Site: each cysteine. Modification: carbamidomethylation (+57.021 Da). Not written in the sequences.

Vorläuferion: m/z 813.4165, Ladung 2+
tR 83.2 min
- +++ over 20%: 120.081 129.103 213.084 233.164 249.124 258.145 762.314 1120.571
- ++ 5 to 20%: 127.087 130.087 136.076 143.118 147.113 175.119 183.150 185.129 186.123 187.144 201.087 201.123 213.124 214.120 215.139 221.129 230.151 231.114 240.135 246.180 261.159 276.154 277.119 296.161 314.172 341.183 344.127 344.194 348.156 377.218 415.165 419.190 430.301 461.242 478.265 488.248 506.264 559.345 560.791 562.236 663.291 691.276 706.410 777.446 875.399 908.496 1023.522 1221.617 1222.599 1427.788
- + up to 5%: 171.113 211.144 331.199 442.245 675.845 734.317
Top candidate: SGLFTPDMAFEAIVK
Conf.: 99%
PTMs: none
Matched intensity: 72%
Backbone bonds with an ion: 11 of 14
Protein: dynamin GTPase (DPMN_149681, A0A9D4J4X5)
Precursor neutral mass: 1624.818 Da
Residues the ladder does not order: S1-L3, A12-I13
Peak labels: 120.081 [imm. F] | 1120.571 [y10] | 258.145 [b3] | 129.103 [y1-18] | 233.164 [internal LF-28] | 249.124 [internal FT] | 147.113 [y1] | 1221.617 [y11] | 691.276 [internal PDMAFE] | 908.496 [y8] | 430.301 [y4] | 415.165 [internal PDMA] | 261.159 [internal LF] | 246.180 [y2] | 488.248 [b5-18] | 221.129 [internal FT-28] | 314.172 [internal EAI] | 1023.522 [y9] | 201.087 [internal EA] | 344.127 [internal PDM] | 559.345 [y5] | 560.791 [y10^2] | 777.446 [y7] | 562.236 [internal PDMAF] | 240.135 [b3-18] | 348.156 [internal AFE] | 706.410 [y6] | 130.087 [y1-17] | 478.265 [a5] | 296.161 [internal EAI-18] | 231.114 [internal FT-18] | 461.242 [internal FEAI] | 277.119 [internal FE] | 185.129 [internal AI] | 506.264 [b5] | 230.151 [a3] | 419.190 [internal AFEA] | 143.118 [internal GL-28] | 171.113 [internal GL] | 675.845 [y12-18^2]

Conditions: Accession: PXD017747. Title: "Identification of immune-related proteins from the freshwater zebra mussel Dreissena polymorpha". The biological source of the sample is Dreissena polymorpha. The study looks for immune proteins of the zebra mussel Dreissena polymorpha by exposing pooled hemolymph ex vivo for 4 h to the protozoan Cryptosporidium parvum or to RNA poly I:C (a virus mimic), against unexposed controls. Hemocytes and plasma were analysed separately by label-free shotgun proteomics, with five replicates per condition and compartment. Digestion was done with trypsin. Measurements were performed with Q Exactive HF as the instrument.